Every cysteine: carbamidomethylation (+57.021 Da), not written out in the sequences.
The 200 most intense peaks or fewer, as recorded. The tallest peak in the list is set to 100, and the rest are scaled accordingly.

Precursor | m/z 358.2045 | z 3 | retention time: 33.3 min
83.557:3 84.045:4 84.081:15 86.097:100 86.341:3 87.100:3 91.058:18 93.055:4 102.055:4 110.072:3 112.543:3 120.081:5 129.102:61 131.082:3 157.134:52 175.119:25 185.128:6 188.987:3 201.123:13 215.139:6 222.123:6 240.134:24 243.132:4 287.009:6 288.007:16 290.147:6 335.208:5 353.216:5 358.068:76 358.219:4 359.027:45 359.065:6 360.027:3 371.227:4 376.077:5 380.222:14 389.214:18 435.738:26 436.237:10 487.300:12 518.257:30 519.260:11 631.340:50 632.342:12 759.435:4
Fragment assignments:
| m/z | ion |
|---|---|
| 175.12 | y1 +R |
| 290.15 | y2 +D |
| 389.21 | y3 +V |
| 518.26 | y4 +E |
| 631.34 | y5 +L |
| 759.44 | y6 +K |
| 380.22 | y6²⁺ |
| 185.13 | b2 +AL |
| 435.74 | y7-H2O²⁺ |
| 157.13 | a2 |
| 215.14 | int. LE-CO |
| 243.13 | int. LE |
| 353.22 | int. LEK-H2O |
| 371.23 | int. LEK |
| 84.05 | immonium E-H2O |
| 84.08 | immonium K-NH3 |
| 86.10 | immonium L/I |
| 102.06 | immonium E |
| 87.10 | immonium L/I iso1 |
| 436.24 | y7-H2O²⁺ iso1 |
| 519.26 | y4 iso1 |
| 632.34 | y5 iso1 |
First choice: ALEKLEVDR - 0.99
Elemental formula: C46H81N13O16 | Mass error: -0.7 ppm

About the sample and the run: The study covers Homo sapiens and Mus musculus. The sample: material: fetal cortex; time: third trimester; extract: postsynaptic density fraction. Proteolytic enzyme: trypsin. Spectra were acquired by HCD fragmentation; the instrument was Q Exactive.